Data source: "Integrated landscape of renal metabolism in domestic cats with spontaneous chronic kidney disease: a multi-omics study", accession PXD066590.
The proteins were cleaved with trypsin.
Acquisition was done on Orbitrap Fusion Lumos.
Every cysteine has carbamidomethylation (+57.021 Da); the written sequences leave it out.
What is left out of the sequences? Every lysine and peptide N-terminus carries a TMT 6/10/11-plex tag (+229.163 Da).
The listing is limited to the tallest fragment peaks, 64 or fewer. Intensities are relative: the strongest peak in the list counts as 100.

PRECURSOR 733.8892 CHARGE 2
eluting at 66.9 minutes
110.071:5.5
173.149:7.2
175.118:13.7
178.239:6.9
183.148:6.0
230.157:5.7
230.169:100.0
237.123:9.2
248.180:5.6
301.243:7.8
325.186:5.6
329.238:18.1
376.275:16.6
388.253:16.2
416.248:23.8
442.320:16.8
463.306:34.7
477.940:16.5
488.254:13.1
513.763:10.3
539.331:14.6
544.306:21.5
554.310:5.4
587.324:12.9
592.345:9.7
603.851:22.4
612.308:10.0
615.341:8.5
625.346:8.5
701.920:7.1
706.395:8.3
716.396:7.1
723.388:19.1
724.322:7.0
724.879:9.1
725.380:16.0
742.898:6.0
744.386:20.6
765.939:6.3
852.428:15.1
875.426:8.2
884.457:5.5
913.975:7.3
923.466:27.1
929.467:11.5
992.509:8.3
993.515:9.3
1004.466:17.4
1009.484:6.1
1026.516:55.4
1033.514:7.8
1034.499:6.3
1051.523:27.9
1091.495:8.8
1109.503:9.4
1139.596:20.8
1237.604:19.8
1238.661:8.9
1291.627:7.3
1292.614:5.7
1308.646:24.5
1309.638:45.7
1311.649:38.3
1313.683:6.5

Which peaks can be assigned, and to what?
376.275 → y1 +K
463.306 → y2 +S
592.345 → y3 +E
723.388 → y4 +M
852.428 → y5 +E
923.466 → y6 +A
1051.523 → y7 +Q
416.248 → b1 +W
544.306 → b2 +Q
615.341 → b3 +A
744.386 → b4 +E
875.426 → b5 +M
1004.466 → b6 +E
1091.495 → b7 +S
1033.514 → y7-H2O
1034.499 → y7-NH3
388.253 → a1
724.879 → precursor-H2O²⁺
725.380 → precursor-NH3²⁺
230.169 → intact tag

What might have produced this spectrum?
1. WQAEMESK [0.99]